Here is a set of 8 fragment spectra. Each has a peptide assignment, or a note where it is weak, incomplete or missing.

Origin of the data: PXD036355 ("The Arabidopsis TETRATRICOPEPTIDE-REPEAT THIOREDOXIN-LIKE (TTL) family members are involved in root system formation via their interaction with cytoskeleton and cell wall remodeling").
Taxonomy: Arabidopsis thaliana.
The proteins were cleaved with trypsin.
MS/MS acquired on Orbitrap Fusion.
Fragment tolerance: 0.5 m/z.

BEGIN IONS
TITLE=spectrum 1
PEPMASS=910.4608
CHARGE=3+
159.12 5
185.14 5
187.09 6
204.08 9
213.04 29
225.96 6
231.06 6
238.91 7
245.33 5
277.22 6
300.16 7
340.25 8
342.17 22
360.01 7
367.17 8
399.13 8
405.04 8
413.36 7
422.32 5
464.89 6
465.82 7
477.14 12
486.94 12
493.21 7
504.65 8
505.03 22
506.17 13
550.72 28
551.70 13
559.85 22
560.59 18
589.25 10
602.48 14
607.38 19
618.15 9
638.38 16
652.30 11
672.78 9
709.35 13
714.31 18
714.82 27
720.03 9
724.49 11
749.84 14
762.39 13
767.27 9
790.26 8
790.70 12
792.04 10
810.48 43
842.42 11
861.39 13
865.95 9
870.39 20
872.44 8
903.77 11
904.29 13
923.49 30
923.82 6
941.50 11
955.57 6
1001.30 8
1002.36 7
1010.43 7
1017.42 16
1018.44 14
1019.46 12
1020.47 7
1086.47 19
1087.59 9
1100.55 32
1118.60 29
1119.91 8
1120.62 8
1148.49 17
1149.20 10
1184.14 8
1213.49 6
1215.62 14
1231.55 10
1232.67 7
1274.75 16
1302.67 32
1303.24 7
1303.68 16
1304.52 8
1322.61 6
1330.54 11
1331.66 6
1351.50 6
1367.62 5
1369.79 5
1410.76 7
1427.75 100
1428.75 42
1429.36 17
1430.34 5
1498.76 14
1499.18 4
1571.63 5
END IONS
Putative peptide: GSVGPK(cam)SAEFTLAPDEYITALSAYGK
Match confidence: tentative
Competing matches: GSVGPKSAE(cam)FTLAPDEYITALSAYGK, doubtful
The fragments leave the site open.
Observed mass: 2728.361 Da
Marked peaks, assuming the first: {"187.09": "y2-NH3+", "204.08": "y2+", "367.17": "y3+", "559.85": "b11++", "638.38": "y6+", "652.30": "b7-H2O+ or b13++", "709.35": "y7+", "714.82": "y13++", "749.84": "y14++", "810.48": "y8+", "842.42": "a9+", "870.39": "b9+", "923.49": "y9+", "1017.42": "b10+", "1086.47": "y10+", "1087.59": "y10+ isotope", "1100.55": "b11-H2O+", "1118.60": "b11+", "1215.62": "y11+", "1231.55": "b12+", "1232.67": "b12+ isotope", "1302.67": "b13+", "1330.54": "y12+", "1331.66": "y12+ isotope", "1410.76": "y13-NH3+", "1427.75": "y13+", "1428.75": "y13+ isotope", "1498.76": "y14+"}

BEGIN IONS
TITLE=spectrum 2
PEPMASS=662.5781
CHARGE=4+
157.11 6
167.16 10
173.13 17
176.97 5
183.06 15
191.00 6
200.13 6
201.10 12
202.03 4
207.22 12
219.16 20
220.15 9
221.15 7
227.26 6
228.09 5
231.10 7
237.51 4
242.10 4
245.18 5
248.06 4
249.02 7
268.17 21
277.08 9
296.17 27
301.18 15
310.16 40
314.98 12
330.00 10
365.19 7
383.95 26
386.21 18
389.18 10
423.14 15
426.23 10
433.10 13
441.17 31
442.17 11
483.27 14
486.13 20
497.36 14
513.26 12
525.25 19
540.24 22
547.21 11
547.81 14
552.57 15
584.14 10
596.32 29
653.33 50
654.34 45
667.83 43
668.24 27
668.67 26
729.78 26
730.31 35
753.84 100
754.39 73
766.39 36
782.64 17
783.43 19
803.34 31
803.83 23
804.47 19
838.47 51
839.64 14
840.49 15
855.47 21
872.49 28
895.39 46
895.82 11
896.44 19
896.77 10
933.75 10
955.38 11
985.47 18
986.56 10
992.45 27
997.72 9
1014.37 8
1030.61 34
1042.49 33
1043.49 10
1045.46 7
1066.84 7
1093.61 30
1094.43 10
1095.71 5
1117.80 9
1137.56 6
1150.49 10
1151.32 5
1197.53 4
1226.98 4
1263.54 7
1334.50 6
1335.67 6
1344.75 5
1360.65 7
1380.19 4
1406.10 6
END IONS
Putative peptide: (cam)-DHMVLLEFVTAAGITHGMDELYK
Match confidence: tentative
Competing matches: DH(cam)MVLLEFVTAAGITHGMDELYK, doubtful; DHM(cam)VLLEFVTAAGITHGMDELYK, doubtful; D(cam)HMVLLEFVTAAGITHGMDELYK, doubtful
The fragments leave the site open.
Observed mass: 2646.283 Da
Marked peaks, assuming the first: {"173.13": "b1+", "310.16": "y2+ or b2+", "383.95": "b6++", "423.14": "b3-H2O+ or y3+", "441.17": "b3+", "442.17": "b3+ isotope", "540.24": "b4+", "547.21": "y9++", "653.33": "b5+", "667.83": "y12++", "753.84": "y14++", "766.39": "b6+", "803.34": "y15++", "855.47": "y7+", "895.39": "b7+", "992.45": "y8+", "1042.49": "b8+", "1043.49": "b8+ isotope", "1093.61": "y9+", "1094.43": "y9+ isotope", "1263.54": "y11+"}

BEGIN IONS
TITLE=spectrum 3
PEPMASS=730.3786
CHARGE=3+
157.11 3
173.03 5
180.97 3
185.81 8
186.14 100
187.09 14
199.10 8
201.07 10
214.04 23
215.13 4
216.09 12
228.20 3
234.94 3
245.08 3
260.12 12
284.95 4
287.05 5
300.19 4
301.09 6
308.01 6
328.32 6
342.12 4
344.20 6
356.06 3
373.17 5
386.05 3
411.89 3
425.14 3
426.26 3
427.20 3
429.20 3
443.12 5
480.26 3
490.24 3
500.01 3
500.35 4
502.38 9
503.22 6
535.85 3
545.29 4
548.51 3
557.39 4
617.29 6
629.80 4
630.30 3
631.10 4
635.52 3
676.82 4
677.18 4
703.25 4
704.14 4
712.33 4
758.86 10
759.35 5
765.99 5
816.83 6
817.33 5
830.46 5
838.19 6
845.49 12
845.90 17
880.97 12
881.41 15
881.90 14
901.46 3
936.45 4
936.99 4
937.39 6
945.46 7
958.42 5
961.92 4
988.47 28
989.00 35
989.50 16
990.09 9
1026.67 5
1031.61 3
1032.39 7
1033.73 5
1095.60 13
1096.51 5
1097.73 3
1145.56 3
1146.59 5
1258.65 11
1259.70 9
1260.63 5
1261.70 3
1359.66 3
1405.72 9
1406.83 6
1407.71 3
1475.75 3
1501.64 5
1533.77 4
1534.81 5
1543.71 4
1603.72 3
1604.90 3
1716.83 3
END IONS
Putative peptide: (cam)-GVSQAGVQFYHDLIDELIK
Match confidence: leaning
Observed mass: 2188.114 Da
Marked peaks: {"186.14": "a2+", "214.04": "b2+", "260.12": "y2+", "301.09": "b3+", "373.17": "y3+", "429.20": "b4+", "500.35": "b5+", "502.38": "y4+", "548.51": "y9++", "557.39": "b6+", "617.29": "y5+", "629.80": "y10++", "758.86": "y12-NH3++ or y12-H2O++", "816.83": "y13++", "845.90": "y14++", "881.41": "y15++", "989.00": "y17++", "1095.60": "y9+", "1096.51": "y9+ isotope", "1258.65": "y10+", "1259.70": "y10+ isotope", "1405.72": "y11+", "1406.83": "y11+ isotope", "1533.77": "y12+"}

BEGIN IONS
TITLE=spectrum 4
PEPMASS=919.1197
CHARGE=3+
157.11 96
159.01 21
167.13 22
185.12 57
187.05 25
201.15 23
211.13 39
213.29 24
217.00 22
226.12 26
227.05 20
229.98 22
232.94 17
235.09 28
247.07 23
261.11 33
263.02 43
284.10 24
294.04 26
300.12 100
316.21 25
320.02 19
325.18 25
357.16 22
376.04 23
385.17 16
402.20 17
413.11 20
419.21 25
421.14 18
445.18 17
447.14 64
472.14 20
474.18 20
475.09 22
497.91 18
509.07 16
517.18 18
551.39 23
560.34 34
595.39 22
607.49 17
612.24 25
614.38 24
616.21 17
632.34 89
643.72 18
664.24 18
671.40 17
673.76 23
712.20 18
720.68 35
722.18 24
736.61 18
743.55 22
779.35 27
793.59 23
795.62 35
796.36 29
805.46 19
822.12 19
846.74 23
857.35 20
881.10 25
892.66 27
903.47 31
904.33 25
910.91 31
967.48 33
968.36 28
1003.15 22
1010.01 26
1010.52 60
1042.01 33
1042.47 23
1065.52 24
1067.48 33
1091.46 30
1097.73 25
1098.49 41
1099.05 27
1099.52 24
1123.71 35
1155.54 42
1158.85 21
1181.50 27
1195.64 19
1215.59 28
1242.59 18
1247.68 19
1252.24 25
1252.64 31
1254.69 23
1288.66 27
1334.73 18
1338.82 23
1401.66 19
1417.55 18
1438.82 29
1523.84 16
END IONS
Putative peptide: ALDFILGWH(cam)LDTTTFGDYPQIM(ox)K
Match confidence: tentative
Competing matches: ALDFILGWHLD(cam)TTTFGDYPQIM(ox)K, doubtful
The fragments leave the site open.
Observed mass: 2754.337 Da
Marked peaks, assuming the first: {"157.11": "a2+", "159.01": "W immonium", "167.13": "b2-H2O+", "185.12": "b2+", "294.04": "y2+", "300.12": "b3+", "419.21": "a4+", "447.14": "b4+", "560.34": "b5+", "614.38": "y5-H2O+", "632.34": "y5+", "720.68": "b12++", "795.62": "y6+", "967.48": "y8+", "1042.01": "y17++", "1098.49": "y18++", "1155.54": "y19++", "1195.64": "a10+", "1215.59": "y10+", "1338.82": "b11+"}

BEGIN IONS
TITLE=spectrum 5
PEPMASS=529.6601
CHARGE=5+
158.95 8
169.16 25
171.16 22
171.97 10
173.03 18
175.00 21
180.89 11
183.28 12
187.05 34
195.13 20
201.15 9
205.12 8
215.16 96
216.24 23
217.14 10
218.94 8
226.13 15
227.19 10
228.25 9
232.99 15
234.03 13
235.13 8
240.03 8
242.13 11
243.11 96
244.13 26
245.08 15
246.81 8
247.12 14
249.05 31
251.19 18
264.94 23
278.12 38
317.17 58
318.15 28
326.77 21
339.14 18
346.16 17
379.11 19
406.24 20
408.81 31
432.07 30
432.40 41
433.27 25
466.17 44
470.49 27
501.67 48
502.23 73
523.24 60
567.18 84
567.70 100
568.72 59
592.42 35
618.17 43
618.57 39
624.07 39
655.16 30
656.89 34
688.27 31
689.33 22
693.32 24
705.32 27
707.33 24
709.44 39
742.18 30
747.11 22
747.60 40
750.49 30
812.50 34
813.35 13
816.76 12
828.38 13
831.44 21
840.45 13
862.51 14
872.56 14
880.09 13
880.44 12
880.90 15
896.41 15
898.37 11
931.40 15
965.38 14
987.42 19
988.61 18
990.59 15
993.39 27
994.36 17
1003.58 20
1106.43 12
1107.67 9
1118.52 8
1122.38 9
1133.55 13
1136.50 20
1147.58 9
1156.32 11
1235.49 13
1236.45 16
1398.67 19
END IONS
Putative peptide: LEYNYNSHN(deam)VYIMADKQKN(deam)GIK
Match confidence: fairly confident
Competing matches: LEYNYN(deam)SHNVYIMADKQKN(deam)GIK, doubtful; LEYN(deam)YNSHNVYIMADKQKN(deam)GIK, doubtful
The fragments leave the site open.
Matched intensity: 26% | Source protein: Green fluorescent protein (GFP, P42212) | Observed mass: 2643.264 Da | Order not shown by the fragments: L1-E2, N4-S7, M13-A14, Q17-K18, G20-K22
Marked peaks, assuming the first: {"158.95": "y3++", "215.16": "a2+", "242.13": "y2-H2O+", "243.11": "b2+", "317.17": "y3+", "406.24": "b3+", "408.81": "y7++", "432.40": "y4+", "618.17": "b10++", "624.07": "y11++", "688.27": "y6+", "705.32": "y12++", "812.50": "y14++", "880.90": "y15++", "931.40": "y8+", "1118.52": "b9-H2O+", "1133.55": "y10+", "1136.50": "b9+", "1235.49": "b10+", "1398.67": "b11+"}

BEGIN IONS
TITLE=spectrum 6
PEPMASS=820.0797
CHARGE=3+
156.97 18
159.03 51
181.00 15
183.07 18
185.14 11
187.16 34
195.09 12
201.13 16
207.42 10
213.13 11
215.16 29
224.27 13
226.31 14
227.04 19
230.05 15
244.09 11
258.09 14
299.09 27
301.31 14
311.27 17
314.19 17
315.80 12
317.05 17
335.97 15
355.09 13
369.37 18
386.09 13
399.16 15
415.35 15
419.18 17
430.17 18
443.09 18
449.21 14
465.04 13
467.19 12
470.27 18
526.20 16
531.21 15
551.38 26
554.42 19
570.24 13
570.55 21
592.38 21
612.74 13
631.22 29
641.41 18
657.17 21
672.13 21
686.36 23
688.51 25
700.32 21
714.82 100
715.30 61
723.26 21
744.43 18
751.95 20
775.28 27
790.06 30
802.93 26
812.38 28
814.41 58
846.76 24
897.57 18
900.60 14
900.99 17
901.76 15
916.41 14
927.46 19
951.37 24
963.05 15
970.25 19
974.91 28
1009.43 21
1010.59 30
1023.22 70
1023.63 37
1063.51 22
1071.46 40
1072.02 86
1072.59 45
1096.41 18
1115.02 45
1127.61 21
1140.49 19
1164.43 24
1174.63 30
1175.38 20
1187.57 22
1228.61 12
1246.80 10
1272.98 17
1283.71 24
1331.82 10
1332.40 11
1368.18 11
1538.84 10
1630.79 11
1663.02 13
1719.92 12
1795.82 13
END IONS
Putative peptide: QTSPPFGLEAGTVFELK(cam)EEGHK
Match confidence: tentative
Competing matches: QTSPPFGLEAGTVFELKE(cam)EGHK, doubtful
The fragments leave the site open.
Observed mass: 2457.217 Da
Marked peaks, assuming the first: {"159.03": "b3++", "213.13": "b2-NH3+", "230.05": "b2+", "299.09": "b3-H2O+", "317.05": "b3+", "449.21": "y7++", "470.27": "y4+", "714.82": "y19+++", "715.30": "b7+", "814.41": "precursor-H2O+++", "897.57": "y7+", "900.99": "y16++", "974.91": "y17++", "1009.43": "y8-NH3+", "1010.59": "b10-H2O+", "1023.22": "y18++", "1072.02": "y19++", "1115.02": "y20++", "1630.79": "y14+"}

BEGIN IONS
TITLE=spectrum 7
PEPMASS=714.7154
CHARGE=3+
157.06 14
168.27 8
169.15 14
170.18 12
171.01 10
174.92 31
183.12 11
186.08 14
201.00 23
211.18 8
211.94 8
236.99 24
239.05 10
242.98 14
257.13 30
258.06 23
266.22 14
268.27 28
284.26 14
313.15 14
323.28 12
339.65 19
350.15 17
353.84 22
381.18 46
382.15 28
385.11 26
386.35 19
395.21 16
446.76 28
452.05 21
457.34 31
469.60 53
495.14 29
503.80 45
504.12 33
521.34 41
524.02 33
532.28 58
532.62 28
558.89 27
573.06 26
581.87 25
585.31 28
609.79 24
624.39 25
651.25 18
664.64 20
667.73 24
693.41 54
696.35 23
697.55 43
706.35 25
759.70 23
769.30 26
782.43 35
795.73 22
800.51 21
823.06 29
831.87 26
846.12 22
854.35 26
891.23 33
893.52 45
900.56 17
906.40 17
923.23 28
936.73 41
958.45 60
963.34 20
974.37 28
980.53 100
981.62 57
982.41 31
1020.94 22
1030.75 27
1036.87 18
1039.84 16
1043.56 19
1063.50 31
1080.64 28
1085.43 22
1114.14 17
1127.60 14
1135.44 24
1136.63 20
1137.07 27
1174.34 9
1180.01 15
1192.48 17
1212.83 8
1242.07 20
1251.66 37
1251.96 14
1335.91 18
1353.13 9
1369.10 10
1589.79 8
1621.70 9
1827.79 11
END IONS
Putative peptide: (cam)-KVHVGQGQDGVSSINVVYAK
Match confidence: tentative
Competing matches: K(cam)VHVGQGQDGVSSINVVYAK, doubtful
The fragments leave the site open.
Observed mass: 2141.124 Da
Marked peaks, assuming the first: {"186.08": "b1+", "211.18": "b3++", "257.13": "a2+", "353.84": "b6++", "381.18": "y3+", "503.80": "b9++", "521.34": "b4+", "532.28": "b10++", "581.87": "b11++", "693.41": "y6+", "706.35": "b6+", "782.43": "b15++", "823.06": "b16-H2O++", "831.87": "b16++", "893.52": "y8+", "963.34": "b18++", "980.53": "y9+", "981.62": "y9+ isotope", "1063.50": "b10+", "1251.66": "y12+", "1621.70": "y16+"}

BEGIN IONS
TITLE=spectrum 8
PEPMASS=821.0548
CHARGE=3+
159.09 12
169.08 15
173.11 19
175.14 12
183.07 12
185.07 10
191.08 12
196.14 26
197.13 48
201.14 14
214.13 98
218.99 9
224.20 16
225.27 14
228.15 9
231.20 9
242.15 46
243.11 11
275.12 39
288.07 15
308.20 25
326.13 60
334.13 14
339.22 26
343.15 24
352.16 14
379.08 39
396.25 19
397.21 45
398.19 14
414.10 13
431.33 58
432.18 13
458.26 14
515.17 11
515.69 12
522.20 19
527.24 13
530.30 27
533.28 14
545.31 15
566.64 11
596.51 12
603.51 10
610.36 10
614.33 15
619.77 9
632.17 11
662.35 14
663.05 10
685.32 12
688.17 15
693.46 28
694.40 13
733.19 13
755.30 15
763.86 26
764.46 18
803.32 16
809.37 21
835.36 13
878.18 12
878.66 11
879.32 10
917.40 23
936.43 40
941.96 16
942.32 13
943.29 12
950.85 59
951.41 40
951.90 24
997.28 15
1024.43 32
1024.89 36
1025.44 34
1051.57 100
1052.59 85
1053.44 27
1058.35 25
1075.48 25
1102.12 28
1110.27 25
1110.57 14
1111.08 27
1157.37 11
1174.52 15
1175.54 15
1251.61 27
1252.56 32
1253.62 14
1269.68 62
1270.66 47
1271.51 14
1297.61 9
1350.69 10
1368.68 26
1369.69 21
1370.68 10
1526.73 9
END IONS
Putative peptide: QLTAFGSDDGTVW(diox)DDGAYVGVKK
Match confidence: fairly confident
Matched intensity: 46% | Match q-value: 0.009 | Source protein: PYK10-binding protein 1 (PBP1, O04314) | Observed mass: 2460.143 Da | Order not shown by the fragments: Q1-L2, G6-D9, G10-T11, D15-G16, G20-V21
Marked peaks: {"214.13": "a2+", "242.15": "b2+", "275.12": "y2+", "343.15": "b3+", "396.25": "b4-H2O+", "397.21": "b4-NH3+", "398.19": "b4-NH3+ isotope", "431.33": "y4+", "432.18": "y4+ isotope", "530.30": "y5+", "533.28": "a5+", "685.32": "y12++", "693.46": "y6+", "694.40": "y6+ isotope", "764.46": "y7+", "803.32": "b8-NH3+", "917.40": "b9-H2O+", "936.43": "y9+", "950.85": "y18++", "1024.89": "y19++", "1051.57": "y10+", "1052.59": "y10+ isotope", "1075.48": "b11-H2O+", "1110.57": "y21++", "1174.52": "b12-H2O+", "1269.68": "y11+", "1270.66": "y11+ isotope", "1368.68": "y12+", "1369.69": "y12+ isotope", "1526.73": "y14+"}